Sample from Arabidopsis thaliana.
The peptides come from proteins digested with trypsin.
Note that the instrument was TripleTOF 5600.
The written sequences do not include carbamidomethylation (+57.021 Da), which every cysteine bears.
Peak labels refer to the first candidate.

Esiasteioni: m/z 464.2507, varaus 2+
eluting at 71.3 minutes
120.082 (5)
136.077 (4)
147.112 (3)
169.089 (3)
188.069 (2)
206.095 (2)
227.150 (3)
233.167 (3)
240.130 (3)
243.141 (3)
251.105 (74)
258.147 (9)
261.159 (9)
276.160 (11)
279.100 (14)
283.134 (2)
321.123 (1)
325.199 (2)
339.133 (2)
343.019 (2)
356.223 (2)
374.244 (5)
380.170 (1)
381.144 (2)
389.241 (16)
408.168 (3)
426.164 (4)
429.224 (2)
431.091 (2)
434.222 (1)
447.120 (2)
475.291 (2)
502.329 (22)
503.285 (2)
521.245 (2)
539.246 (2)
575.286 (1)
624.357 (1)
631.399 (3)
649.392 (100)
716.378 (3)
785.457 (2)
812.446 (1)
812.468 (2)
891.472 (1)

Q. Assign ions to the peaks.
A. 147.112 = y1 | 276.160 = y2 | 389.241 = y3 | 502.329 = y4 | 649.392 = y5 | 325.199 = y5++ | 812.446 = y6 | 279.100 = b2 | 426.164 = b3 | 539.246 = b4 | 258.147 = y2-H2O | 521.245 = b4-H2O | 251.105 = a2 | 261.159 = internal-FL | 374.244 = internal-FLL | 503.285 = internal-FLLE | 120.082 = imm(F) | 136.077 = imm(Y)

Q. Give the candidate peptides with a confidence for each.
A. DYFLLEK
Probability correct: 99%

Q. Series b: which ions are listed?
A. b2, b3 and b4.